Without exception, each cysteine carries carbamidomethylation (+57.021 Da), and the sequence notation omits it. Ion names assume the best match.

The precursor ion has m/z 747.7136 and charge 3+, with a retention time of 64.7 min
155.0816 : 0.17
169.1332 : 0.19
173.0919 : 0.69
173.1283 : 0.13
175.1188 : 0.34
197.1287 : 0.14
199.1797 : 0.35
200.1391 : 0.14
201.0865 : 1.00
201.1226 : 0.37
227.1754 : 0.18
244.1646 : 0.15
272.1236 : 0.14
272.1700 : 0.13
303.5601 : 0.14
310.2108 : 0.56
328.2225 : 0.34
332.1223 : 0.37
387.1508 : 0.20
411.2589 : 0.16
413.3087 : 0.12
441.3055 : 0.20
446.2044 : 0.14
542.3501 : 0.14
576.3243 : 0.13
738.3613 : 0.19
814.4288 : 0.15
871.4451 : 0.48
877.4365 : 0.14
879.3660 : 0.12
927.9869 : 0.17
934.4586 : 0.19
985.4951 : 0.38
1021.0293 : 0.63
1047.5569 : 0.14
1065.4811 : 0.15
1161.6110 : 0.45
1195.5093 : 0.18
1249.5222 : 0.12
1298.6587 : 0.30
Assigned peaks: y5 576.32; y10 1161.61; y11 1298.66; y15^2 871.45; y16^2 927.99; y17^2 985.50; y18^2 1021.03; b2 201.09; b3 272.12; b4 387.15; a2 173.09; LS-CO internal 173.13; LS internal 201.12
Sequence: AEADIDLSKHDLDEISQITK
Confidence: 0.90
Chemical formula: C95H157N25O37
Calculated monoisotopic mass: 2240.1172 Da
Cleavages seen: 7 of 19
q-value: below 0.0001
Source protein: Laminin subunit beta-2 (100123956, A0A7M7H7N2)
Taxon: Nasonia vitripennis
Stretches of unproven order: A1-E2, D6-K9, D11-I15, S16-K20

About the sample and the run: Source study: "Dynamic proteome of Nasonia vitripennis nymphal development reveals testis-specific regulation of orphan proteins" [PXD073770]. Source organism: Nasonia vitripennis. Proteins were proteolysed with trypsin. Spectra from Q Exactive HF.